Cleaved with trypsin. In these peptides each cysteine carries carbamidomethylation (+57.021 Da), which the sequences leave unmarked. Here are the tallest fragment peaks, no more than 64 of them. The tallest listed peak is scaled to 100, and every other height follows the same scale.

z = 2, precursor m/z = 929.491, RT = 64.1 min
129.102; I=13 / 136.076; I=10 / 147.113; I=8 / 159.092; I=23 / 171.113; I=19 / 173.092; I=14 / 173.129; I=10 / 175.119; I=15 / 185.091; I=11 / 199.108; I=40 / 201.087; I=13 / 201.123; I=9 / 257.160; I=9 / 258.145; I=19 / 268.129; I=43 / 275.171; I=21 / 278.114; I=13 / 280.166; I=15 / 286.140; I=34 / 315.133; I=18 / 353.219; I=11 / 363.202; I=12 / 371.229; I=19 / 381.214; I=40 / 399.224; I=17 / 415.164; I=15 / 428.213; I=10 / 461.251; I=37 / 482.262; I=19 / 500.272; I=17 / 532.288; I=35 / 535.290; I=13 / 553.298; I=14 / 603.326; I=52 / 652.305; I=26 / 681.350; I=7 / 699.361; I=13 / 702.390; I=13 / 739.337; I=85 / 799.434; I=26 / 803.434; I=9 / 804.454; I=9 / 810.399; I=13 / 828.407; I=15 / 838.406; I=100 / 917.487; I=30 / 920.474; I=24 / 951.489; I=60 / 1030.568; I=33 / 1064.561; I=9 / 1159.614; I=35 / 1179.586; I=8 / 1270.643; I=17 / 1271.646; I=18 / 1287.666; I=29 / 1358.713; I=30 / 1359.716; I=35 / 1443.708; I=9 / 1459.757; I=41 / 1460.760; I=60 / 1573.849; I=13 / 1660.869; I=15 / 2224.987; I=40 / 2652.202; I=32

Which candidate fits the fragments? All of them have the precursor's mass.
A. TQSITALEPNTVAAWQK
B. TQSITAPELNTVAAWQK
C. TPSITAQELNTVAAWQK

Which one? C, TPSITAQELNTVAAWQK.

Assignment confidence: 0.99
Interpreted peaks: y1+ at 147.113; y2+ at 275.171; y3+ at 461.251; y4+ at 532.288; y5+ at 603.326; y6+ at 702.390; y7+ at 803.434; y8+ at 917.487; y9+ at 1030.568; y10+ at 1159.614; y11+ at 1287.666; y12+ at 1358.713; y13+ at 1459.757; b2+ at 199.108; b3+ at 286.140; b4+ at 399.224; b5+ at 500.272; b7+ at 699.361; b8+ at 828.407; y1-H2O+ at 129.102; y2-H2O+ at 257.160; y11-NH3+ at 1270.643; b3-H2O+ at 268.129; b4-H2O+ at 381.214; b5-H2O+ at 482.262; b6-H2O+ at 553.298; b7-H2O+ at 681.350; b8-H2O+ at 810.399; a2+ at 171.113; a3+ at 258.145; a4+ at 371.229; internal TA at 173.092; internal SI-CO at 173.129; internal PS at 185.091; internal SI at 201.123; imm(W) at 159.092; y11-NH3+ isotope at 1271.646; y12+ isotope at 1359.716; y13+ isotope at 1460.760